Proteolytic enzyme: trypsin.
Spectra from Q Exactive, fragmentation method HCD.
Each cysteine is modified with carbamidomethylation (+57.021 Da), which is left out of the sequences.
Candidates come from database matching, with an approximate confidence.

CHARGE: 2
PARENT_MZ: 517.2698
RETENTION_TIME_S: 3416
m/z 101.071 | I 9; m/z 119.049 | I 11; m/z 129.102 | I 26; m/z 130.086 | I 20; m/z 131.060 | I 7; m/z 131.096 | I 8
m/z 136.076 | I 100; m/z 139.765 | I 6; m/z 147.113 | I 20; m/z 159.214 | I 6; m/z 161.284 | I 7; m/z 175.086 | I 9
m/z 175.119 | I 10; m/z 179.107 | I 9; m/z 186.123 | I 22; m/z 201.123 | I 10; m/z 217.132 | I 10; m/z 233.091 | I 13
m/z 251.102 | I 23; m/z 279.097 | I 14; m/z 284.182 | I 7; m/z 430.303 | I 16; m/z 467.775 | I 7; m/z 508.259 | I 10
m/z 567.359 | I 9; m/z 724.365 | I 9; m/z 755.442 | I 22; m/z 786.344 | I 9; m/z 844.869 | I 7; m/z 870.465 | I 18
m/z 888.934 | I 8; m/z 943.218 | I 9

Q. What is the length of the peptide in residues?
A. Length: 9 residues.

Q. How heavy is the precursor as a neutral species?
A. First m/z − 1.00728, then × 2: 1032.525 Da.

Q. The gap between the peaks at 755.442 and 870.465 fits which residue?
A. The separation is 115.023, consistent with aspartate (D) at residue mass 115.027.

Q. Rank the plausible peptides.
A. YDSTHGLLK (high, 99%)

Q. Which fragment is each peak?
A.
129.102 y1-H2O
130.086 y1-NH3
136.076 immonium Y
147.113 y1
251.102 a2
279.097 b2
284.182 y5^2+
430.303 y4
508.259 prec-H2O^2+
567.359 y5
755.442 y7
870.465 y8

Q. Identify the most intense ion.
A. The peak at m/z 136.076 is immonium Y: the immonium ion of tyrosine.

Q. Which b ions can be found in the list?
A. b2.

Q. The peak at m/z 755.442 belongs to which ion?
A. For m/z 755.442, the assignment is y7: the last 7 residues (STHGLLK), charge 1+.

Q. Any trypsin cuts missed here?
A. No site was missed.